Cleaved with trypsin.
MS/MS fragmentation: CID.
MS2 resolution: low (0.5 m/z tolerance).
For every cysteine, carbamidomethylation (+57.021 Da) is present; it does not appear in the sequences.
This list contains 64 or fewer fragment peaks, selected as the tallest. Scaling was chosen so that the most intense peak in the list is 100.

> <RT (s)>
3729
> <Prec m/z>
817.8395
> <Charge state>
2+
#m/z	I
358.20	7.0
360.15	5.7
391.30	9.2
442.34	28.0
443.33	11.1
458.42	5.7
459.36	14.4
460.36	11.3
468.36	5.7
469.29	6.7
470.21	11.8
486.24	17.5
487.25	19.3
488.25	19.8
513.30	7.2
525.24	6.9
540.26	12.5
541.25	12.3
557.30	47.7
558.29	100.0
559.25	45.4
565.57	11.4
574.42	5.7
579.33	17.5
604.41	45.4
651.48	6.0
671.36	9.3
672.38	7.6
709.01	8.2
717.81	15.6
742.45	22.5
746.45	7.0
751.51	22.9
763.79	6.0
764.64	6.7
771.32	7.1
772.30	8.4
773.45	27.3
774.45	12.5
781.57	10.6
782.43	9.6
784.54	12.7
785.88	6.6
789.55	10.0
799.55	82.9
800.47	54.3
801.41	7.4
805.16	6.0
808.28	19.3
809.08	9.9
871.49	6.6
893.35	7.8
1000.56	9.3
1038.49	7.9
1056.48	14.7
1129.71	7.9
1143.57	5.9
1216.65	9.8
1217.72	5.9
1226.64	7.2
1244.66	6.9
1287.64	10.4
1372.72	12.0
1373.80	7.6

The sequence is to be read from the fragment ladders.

Precursor m/z = 817.8395, charge = 2+, neutral mass = 1633.664 Da.

y ladder, read from the C-terminal end, beginning with water plus a proton (19.018):
y? 391.30: +372.28 = a gap consistent with W + W
y? 579.33: +188.03 = possibly G + M, or S + T
y? 742.45: +163.12 = Y
y? 871.49: +129.04 = E
y? 1000.56: +129.07 = E
y? 1129.71: +129.15 = E
y? 1216.65: +86.94 = S
y? 1287.64: +70.99 = A
Delta (MH+ - last y): 347.03 = residues not identified by this step

The b series is read from the N-terminus and starts from a proton (1.007):
b? 764.64: +763.63 = residues not identified by this step
b? 893.35: +128.71 = E
b? 1056.48: +163.13 = Y
b? 1143.57: +87.09 = S
b? 1244.66: +101.09 = T
b? 1372.72: +128.06 = K/Q
Last b ion to MH+ minus water: 243.94 = possibly D + E, or F + P, or L/I + M, or M(+15.99) + P

From these steps alone: [347.03 Da]ASEEEYST(K/Q)[243.94 Da].

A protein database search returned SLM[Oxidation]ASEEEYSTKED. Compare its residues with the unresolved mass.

347.03: SLM[Oxidation], 347.151 by calculation
243.94: ED, 244.070 by calculation
Whole peptide: calculated 1633.667 Da, measured 1633.664.

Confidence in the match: 0.99
Matched peaks: 391.30 is y3; 579.33 is y5; 742.45 is y6; 871.49 is y7; 1000.56 is y8; 1129.71 is y9; 565.57 is y9^2; 1216.65 is y10; 1287.64 is y11; 717.81 is y12^2; 764.64 is b7; 893.35 is b8; 1056.48 is b9; 1143.57 is b10; 1244.66 is b11; 1372.72 is b12; 751.51 is b13^2; 709.01 is y12-H2O^2; 488.25 is b5-H2O; 746.45 is b7-H2O; 1038.49 is b9-H2O; 1226.64 is b11-H2O; 1217.72 is y10+i; 1373.80 is b12+i